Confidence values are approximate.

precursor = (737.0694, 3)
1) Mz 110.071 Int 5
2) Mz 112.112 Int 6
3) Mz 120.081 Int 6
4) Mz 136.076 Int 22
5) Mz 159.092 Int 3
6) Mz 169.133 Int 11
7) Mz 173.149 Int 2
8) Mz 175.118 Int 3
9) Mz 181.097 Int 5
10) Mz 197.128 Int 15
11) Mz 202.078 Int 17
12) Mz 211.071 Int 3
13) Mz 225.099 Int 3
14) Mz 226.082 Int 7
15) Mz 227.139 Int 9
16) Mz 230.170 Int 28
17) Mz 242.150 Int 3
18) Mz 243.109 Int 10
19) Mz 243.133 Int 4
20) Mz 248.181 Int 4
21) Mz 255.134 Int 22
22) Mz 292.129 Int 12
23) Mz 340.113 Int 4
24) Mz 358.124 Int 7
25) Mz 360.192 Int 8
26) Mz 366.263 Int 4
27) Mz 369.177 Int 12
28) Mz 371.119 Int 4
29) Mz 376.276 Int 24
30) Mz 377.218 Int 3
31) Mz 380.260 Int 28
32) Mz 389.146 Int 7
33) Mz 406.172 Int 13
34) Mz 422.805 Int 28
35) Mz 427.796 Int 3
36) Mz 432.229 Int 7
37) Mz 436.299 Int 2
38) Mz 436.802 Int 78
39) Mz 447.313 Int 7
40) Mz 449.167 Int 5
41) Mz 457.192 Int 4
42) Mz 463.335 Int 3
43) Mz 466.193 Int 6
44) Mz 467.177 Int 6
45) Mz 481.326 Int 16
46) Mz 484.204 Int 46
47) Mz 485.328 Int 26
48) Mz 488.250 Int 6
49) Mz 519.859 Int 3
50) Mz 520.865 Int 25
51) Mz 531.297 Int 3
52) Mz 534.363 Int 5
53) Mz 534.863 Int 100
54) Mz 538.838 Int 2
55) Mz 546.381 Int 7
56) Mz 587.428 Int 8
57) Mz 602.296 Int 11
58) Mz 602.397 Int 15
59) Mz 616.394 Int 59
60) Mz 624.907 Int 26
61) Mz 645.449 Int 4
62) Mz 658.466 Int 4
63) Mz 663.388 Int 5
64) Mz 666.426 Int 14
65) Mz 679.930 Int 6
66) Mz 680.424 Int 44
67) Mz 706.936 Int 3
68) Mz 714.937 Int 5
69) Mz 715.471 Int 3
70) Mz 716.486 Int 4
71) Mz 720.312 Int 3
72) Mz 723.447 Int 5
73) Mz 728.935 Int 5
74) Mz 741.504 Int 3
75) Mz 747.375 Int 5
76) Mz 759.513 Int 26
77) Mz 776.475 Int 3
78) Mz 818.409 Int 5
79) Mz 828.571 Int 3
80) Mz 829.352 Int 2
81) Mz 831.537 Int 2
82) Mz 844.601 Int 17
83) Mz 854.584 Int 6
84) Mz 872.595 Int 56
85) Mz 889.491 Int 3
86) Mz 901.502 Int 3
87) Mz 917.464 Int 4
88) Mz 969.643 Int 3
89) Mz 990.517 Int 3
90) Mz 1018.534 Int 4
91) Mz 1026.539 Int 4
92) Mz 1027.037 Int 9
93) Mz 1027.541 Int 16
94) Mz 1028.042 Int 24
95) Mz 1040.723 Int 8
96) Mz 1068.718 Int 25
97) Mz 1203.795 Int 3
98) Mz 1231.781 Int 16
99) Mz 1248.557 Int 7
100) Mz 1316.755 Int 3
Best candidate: [TMT6plex]-SN[Deamidated]ISDAWEDIK[TMT6plex]DK[TMT6plex] (40%)
Precursor neutral mass: 2208.186 Da
Labelled peaks:
159.09	immonium W
230.17	whole tag
376.28	y1
432.23	b2
481.33	y4^2
538.84	y5^2
747.38	b5
818.41	b6
831.54	y3-NH3
889.49	y11^2
917.46	b12^2
1248.56	b9

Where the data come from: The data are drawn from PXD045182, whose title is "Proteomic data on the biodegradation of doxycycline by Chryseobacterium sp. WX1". The biological source of the sample is Chryseobacterium sp. P567. Sample conditions: strain: WX1; material: cells; time: 24 h; medium: doxycycline degradation medium. Enzyme: trypsin. The instrument in this experiment was Orbitrap Exploris 480; ions were fragmented by HCD.